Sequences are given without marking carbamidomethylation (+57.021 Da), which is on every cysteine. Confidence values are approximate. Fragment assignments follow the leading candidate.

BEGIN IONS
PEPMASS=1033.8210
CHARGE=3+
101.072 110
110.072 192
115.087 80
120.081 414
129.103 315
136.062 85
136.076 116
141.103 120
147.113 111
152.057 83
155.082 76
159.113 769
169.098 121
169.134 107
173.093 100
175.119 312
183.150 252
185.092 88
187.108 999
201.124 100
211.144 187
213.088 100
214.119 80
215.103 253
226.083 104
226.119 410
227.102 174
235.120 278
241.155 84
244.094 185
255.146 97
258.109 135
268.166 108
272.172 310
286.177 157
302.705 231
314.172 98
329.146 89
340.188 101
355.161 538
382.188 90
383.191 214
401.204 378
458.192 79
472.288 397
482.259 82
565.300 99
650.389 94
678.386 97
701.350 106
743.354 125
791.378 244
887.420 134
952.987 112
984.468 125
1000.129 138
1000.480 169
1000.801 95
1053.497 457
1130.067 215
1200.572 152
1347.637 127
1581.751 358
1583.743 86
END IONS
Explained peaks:
* 101.07 = imm(Q)
* 110.07 = imm(H)
* 120.08 = imm(F)
* 159.11 = a2
* 169.10 = b2-H2O
* 175.12 = y1
* 183.15 = PL-CO internal
* 187.11 = b2
* 201.12 = SI internal
* 211.14 = PL internal
* 214.12 = VN internal
* 215.10 = VD internal
* 226.08 = NE-H2O internal
* 226.12 = PQ internal
* 227.10 = EP internal
* 235.12 = PH internal
* 244.09 = NE internal
* 255.15 = y2-NH3
* 258.11 = QE internal
* 268.17 = b3-H2O
* 272.17 = y2
* 286.18 = b3
* 314.17 = VVD internal
* 329.15 = DVN internal
* 340.19 = EPL internal
* 355.16 = EPQ internal
* 382.19 = PHF internal
* 383.19 = b4-H2O
* 401.20 = b4
* 458.19 = DVNE internal
* 472.29 = y4
* 482.26 = b5-H2O
* 565.30 = PQEPL internal
* 678.39 = PQEPLL internal
* 701.35 = y6
* 743.35 = b7
* 791.38 = y14-H3PO4 2+
* 887.42 = y8
* 952.99 = y17-H3PO4 2+
* 1053.50 = y10-H3PO4
* 1130.07 = y20-H3PO4 2+
* 1200.57 = y11-H3PO4
* 1347.64 = y12-H3PO4
* 1581.75 = y14-H3PO4
First choice: SVVDVNEPQEPLLPHFFPS[+79.9663]GENDSIPR
Probability correct: 99%
Modifications: phosphorylation on S19; Molecular formula: C135H204N35O47P; Error: +0.8 ppm; Observed mass: 3098.441 Da

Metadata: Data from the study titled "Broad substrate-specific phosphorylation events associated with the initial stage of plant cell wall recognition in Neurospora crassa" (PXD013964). The specimen is from Neurospora crassa. Which instrument? Q Exactive.